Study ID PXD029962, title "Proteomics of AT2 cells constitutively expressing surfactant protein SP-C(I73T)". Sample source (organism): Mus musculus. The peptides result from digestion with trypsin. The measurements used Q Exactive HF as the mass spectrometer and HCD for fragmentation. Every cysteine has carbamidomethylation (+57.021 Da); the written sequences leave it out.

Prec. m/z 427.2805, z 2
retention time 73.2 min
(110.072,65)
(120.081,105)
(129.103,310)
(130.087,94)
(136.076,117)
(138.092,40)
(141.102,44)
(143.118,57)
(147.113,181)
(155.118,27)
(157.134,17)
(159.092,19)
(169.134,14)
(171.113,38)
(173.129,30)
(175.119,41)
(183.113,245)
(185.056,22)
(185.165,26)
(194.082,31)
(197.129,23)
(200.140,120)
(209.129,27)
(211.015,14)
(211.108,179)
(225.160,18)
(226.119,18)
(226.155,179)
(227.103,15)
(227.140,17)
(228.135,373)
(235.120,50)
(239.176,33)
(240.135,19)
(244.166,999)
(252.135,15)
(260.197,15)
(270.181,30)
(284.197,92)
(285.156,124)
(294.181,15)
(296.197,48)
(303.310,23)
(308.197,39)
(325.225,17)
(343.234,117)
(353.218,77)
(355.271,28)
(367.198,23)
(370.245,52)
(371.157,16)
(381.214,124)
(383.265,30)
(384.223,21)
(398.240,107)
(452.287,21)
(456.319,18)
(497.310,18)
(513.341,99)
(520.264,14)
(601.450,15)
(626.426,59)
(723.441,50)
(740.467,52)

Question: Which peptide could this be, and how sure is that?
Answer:
* LNLGIVPK, probability 99%

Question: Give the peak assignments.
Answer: 129.103 y(1)-H2O; 130.087 y(1)-NH3; 143.118 int LG-CO; 147.113 y(1); 169.134 int VP-CO; 171.113 int LG; 197.129 int VP; 200.140 a(2); 211.108 b(2)-NH3; 226.155 y(2)-H2O; 227.140 y(2)-NH3; 228.135 b(2); 244.166 y(2); 270.181 int GIV; 284.197 int LGI; 285.156 int NLG; 325.225 y(3)-H2O; 343.234 y(3); 370.245 a(4); 381.214 b(4)-NH3; 383.265 int LGIV; 398.240 b(4); 456.319 y(4); 513.341 y(5); 626.426 y(6); 723.441 y(7)-NH3; 740.467 y(7)

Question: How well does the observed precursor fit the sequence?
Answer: Theory gives m/z 427.2789; the error is then +3.7 ppm.

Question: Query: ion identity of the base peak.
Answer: m/z 244.166 = y(2); the last 2 residues (PK), charge 1+.

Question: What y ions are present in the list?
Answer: y1, y2, y3, y4, y5, y6 and y7.

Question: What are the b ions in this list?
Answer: b2 and b4.